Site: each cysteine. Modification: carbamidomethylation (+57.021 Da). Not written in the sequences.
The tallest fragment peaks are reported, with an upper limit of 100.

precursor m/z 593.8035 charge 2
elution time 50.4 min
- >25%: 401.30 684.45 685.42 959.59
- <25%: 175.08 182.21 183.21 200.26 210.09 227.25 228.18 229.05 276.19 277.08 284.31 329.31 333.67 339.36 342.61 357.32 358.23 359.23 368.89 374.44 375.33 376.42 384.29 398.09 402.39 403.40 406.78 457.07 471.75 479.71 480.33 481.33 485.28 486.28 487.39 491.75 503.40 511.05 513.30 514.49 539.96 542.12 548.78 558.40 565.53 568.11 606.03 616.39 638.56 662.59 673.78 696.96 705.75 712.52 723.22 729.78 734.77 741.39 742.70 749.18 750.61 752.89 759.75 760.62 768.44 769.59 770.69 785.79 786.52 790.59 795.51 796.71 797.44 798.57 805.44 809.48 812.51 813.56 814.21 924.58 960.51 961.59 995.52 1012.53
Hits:
* QVFQPWPER, probability 0.99
PTMs: none | Matched intensity: 66% | Observed mass: 1185.592 Da
Peak annotations:
175.08,y1
200.26,a2
228.18,b2
357.32,b3-H2O
358.23,b3-NH3
359.23,b3-NH3 13C
375.33,b3
376.42,b3 13C
401.30,y3
402.39,y3 13C
485.28,b4-H2O
503.40,b4
684.45,y5
685.42,y5 13C
768.44,b6-H2O
786.52,b6
795.51,y6-NH3
796.71,y6-NH3 13C
812.51,y6
813.56,y6 13C
959.59,y7
960.51,y7 13C

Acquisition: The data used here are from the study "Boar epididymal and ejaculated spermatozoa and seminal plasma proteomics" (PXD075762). Species: Sus scrofa domesticus. Conditions of this sample: strain: Pietrain; material: epididymal spermatozoa; health: mature fertile; fraction: gel band 14; extract: SDS extraction, SDS-PAGE in-gel tryptic digest. Cleavage enzyme: trypsin. Data were collected with CID fragmentation on LTQ Orbitrap Velos. Fragment tolerance: 0.5 m/z.